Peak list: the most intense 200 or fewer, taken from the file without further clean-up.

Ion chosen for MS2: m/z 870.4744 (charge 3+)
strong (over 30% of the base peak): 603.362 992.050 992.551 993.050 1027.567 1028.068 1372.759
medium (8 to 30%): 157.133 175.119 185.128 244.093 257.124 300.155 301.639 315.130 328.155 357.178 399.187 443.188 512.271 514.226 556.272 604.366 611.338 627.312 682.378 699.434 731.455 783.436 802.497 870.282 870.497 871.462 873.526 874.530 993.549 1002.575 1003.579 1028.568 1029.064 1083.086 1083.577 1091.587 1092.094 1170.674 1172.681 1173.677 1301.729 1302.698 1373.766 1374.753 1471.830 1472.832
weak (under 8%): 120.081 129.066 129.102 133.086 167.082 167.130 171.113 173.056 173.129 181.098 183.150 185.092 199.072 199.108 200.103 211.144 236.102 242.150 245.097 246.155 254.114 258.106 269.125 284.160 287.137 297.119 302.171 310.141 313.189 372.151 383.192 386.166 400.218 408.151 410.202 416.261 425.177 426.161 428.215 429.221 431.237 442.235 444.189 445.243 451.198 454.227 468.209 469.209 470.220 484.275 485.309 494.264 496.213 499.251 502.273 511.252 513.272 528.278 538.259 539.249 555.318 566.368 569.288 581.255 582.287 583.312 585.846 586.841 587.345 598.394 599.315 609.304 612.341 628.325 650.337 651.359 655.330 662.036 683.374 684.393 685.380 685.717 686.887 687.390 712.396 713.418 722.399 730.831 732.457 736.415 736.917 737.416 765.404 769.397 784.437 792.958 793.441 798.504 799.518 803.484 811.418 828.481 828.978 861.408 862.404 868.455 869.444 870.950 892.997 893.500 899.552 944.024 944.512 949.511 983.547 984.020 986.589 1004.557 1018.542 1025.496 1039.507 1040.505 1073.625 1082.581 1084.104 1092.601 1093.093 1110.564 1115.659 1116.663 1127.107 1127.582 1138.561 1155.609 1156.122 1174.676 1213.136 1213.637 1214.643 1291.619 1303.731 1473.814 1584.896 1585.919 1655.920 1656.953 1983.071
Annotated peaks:
y(19)(2+) M+1 992.55
y(19)(2+) 992.05
y(19)(2+) M+2 993.05
y(5) 603.36
y(20)(2+) M+1 1028.07
y(13) 1372.76
y(20)(2+) 1027.57
y(11) 1172.68
y(14) 1471.83
internal-APTE 399.19
internal-ADGA 315.13
y(13) M+1 1373.77
y(20)(2+) M+2 1028.57
internal-ADG 244.09
y(11) M+1 1173.68
y(14) M+1 1472.83
y(12) 1301.73
y(19)(2+) M+3 993.55
y(9) 1002.58
internal-PTEAI 512.27
y(8) 873.53
a(2) 157.13
b(3) 300.16
y(6) 731.46
b(2) 185.13
y(5) M+1 604.37
b(4) 357.18
y(21)(2+) M+1 1092.09
y(7) 802.50
y(20)(2+) M+3 1029.06
b(7) 627.31
y(1) 175.12
b(6) 556.27
y(21)(2+) 1091.59
internal-PTEAIV 611.34
y(21)-H2O(2+) M+1 1083.09
y(8) M+1 874.53
y(9) M+1 1003.58
internal-GAQ 257.12
b(5) 428.22
y(21)(2+) M+2 1092.60
y(21)-H2O(2+) 1082.58
y(11) M+2 1174.68
internal-DGAQ 372.15
internal-AQ 200.10
y(16)(2+) M+1 828.98
a(5) 400.22
y(14)(2+) 736.42
internal-PTEAI M+1 513.27
y(14)(2+) M+1 736.92
y(17)(2+) 893.00
y(19)-NH3(2+) 983.55
internal-VA 171.11
y(15) 1584.90
internal-PTEAIV M+1 612.34
y(10) 1115.66
b(6)-NH3 539.25
internal-DG 173.06
y(16) 1655.92
y(16)(2+) 828.48
a(6) 528.28
y(23)(2+) 1155.61
internal-AEG 258.11
b(11) 1025.50
y(10) M+1 1116.66
y(24)(2+) 1213.14
y(2) 246.16
y(13)(2+) M+1 687.39
y(20)-H2O(2+) 1018.54
y(24)(2+) M+1 1213.64
imm F 120.08
y(22)(2+) 1127.11
y(6) M+1 732.46
y(15)(2+) 792.96
y(13)(2+) 686.89
b(7)-H2O 609.30
internal-GA 129.07
internal-PT 199.11
a(7) 599.32
b(12) 1138.56
y(12)(2+) 651.36
y(11)(2+) M+1 587.35
internal-ADG M+1 245.10
y(14)(2+) M+2 737.42
b(5) M+1 429.22
y(21)(2+) M+3 1093.09
y(17)(2+) M+1 893.50
y(19) 1983.07
b(6)-H2O 538.26
y(11)(2+) 586.84
internal-PT-H2O 181.10
b(5)-H2O 410.20
Match: IADGAQAPTEAIVAEGLEAAKPFIAR [0.99]
Modified residues: none; Calculated monoisotopic mass: 2608.3861 Da; Error: +5.9 ppm; Bonds covered: 21 of 25; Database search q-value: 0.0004; Order not fixed by the main ion series: I1-A2, P8-T9, P22-I24

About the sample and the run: The digest was prepared with trypsin. Spectra were acquired by HCD fragmentation; the instrument was Q Exactive HF.